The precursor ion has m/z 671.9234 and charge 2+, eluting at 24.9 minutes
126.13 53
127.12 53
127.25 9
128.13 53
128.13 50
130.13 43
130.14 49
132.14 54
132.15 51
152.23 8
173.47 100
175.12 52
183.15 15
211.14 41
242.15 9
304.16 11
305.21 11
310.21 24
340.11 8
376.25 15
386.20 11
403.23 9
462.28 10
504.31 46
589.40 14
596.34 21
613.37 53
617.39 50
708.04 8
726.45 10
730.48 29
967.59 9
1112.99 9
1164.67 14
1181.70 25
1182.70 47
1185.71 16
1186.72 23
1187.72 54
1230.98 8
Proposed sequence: (itraq8)-AQLIPLVER - 0.99
Modifications: an iTRAQ 8-plex tag on the N-terminus; Elemental formula: C54[13C]7H107N16[15N]O16; Monoisotopic mass: 1341.8287 Da; Explained intensity: 31%; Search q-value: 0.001; Source protein: SAGA complex subunit NGG1 (NGG1, P32494); Residues: 574-582
Fragment annotation:
175.12,y1
304.16,y2
305.21,intact tag
310.21,internal PLV
376.25,b1
386.20,y3-NH3
403.23,y3
504.31,b2
589.40,a3
596.34,y5-NH3
613.37,y5
617.39,b3
726.45,y6
730.48,b4
967.59,y8

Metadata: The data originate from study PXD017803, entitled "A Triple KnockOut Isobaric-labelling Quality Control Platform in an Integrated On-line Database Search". Sample: Saccharomyces cerevisiae. The digest was prepared with trypsin. Fragmentation = HCD.